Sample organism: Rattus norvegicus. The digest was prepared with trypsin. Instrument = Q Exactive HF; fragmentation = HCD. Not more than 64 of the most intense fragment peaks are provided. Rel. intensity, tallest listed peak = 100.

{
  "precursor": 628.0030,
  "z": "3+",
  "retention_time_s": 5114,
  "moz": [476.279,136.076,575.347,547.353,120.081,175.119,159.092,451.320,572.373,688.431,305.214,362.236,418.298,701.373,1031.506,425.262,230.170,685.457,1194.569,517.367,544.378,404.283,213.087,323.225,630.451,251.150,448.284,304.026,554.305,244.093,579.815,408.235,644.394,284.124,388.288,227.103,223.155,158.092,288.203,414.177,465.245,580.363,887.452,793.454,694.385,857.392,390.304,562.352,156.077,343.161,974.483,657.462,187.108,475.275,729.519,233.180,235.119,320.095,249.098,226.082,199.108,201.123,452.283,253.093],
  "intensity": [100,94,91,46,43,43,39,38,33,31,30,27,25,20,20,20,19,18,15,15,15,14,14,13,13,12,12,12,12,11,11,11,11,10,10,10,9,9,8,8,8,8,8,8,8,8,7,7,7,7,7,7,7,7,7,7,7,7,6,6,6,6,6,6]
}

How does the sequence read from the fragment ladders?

The precursor at m/z 628.0030 with charge 3+ has a neutral mass of 1880.987 Da.

Starting from water plus a proton (19.018), the y series reads from the C-terminus:
y1 175.119: +156.101 = R
y2 288.203: +113.084 = L/I
y3 425.262: +137.059 = H
y4 554.305: +129.043 = E
y5 701.373: +147.068 = F
y6 887.452: +186.079 = W
y7 974.483: +87.031 = S
y8 1031.506: +57.023 = G
y9 1194.569: +163.063 = Y
Delta (MH+ - last y): 687.43 = a stretch of undetermined residues

b ladder, read from the N-terminal end, beginning with a proton (1.007):
b1 362.236: +361.229 = G with the terminal +304.21
b2 476.279: +114.043 = N
b3 575.347: +99.068 = V
b4 688.431: +113.084 = L/I

(tmtpro)-GNVLYGSWFEHIR is the matched peptide, and its calculated mass is 1880.986 Da. The masses do not tell L from I, so that choice is not read from the ladders.

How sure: 0.99
Assigned peaks: imm(F) at 120.081; imm(Y) at 136.076; y_1-NH3 at 158.092; imm(W) at 159.092; y_1 at 175.119; HI-CO internal at 223.155; HI internal at 251.150; y_2 at 288.203; intact tag at 305.214; b_1 at 362.236; y_3-NH3 at 408.235; FEH internal at 414.177; y_3 at 425.262; a_2 at 448.284; b_2 at 476.279; a_3 at 547.353; y_4 at 554.305; b_3 at 575.347; b_4 at 688.431; y_5 at 701.373; y_6 at 887.452; y_7 at 974.483; y_8 at 1031.506; y_9 at 1194.569